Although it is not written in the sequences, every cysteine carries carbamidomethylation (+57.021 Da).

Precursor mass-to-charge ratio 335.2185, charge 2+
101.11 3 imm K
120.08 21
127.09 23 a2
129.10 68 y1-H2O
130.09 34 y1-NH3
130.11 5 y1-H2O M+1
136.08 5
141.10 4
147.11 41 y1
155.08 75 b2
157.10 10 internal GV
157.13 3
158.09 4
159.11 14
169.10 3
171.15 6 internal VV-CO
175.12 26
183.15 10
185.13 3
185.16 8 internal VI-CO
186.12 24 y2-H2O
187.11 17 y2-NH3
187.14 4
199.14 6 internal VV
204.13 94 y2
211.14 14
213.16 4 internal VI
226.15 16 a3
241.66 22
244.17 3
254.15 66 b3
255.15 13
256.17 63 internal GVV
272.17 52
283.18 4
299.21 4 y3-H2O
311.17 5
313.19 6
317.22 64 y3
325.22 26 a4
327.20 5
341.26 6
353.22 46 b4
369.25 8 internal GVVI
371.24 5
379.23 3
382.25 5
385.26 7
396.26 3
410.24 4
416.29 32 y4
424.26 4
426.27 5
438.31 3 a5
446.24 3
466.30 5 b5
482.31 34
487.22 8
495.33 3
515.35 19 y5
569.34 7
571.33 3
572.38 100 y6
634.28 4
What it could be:
  PGVVIGK	secure, 99%
PTMs: none
Calculated mass: 668.4221 Da
Mass error: +0.5 ppm
Bond coverage: 6 of 6
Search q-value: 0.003
From protein: Small ribosomal subunit protein uS3 (rpsC, Q2SU33)
Protein's organism: Burkholderia thailandensis

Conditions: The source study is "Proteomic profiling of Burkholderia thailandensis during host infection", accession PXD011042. Species listed for the study: Homo sapiens and Burkholderia thailandensis. Sample details: extract: total lysate (input); fraction: gel band 10. Enzyme: trypsin. The spectra were recorded on Q Exactive.